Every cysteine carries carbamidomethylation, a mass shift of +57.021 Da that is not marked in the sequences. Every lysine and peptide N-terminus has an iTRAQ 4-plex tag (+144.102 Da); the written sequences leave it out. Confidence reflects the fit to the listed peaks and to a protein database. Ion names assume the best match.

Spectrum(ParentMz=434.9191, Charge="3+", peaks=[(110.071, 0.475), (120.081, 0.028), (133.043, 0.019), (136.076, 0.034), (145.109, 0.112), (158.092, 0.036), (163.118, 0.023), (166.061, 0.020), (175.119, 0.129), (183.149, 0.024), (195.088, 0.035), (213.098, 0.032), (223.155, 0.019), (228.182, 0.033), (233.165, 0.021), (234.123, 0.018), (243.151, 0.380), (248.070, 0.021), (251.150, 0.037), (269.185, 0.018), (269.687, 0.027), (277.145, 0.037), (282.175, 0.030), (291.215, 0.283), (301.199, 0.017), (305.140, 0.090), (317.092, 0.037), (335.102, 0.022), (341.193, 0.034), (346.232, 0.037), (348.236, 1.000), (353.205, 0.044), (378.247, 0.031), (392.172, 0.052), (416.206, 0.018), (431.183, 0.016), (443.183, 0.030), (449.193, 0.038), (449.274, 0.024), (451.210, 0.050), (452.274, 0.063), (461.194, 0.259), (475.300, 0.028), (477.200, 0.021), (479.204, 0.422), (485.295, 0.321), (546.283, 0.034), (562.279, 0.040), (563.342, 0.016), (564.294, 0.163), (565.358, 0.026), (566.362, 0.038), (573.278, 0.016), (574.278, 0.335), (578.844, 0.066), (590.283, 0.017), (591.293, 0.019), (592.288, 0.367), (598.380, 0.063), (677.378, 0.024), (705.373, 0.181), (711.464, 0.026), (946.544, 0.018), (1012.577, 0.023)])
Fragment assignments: y1 +K at 291.215; y2 +G at 348.236; y3 +H at 485.295; y3 2+ at 243.151; y4 +L at 598.380; y5 +L at 711.464; b1 +C at 305.140; b2 +S at 392.172; b3 +S at 479.204; b4 +I at 592.288; b5 +L at 705.373; b3-H2O at 461.194; b4-H2O at 574.278; a1 at 277.145; a3 at 451.210; a4 at 564.294; a5 at 677.378; internal-HG at 195.088; internal-LH-CO at 223.155; internal-LH at 251.150; imm(H) at 110.071; imm(C(cam)) at 133.043; whole tag at 145.109
Possible peptides:
1) CSSILLHGK (prob. 0.99)
Mass error: -1.1 ppm; From protein: Sodium/potassium-transporting ATPase subunit alpha-1 (Atp1a1, Q8VDN2); Organism: Mus musculus; Order not fixed by the main ion series: none

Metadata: The sample originates from Mus musculus. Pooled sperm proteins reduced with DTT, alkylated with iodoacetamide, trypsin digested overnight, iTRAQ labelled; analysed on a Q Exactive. The sample: material: sperm; itraq mix: Cmtm4 knockout and wild type. Proteolysis: trypsin. Spectrometer: Q Exactive.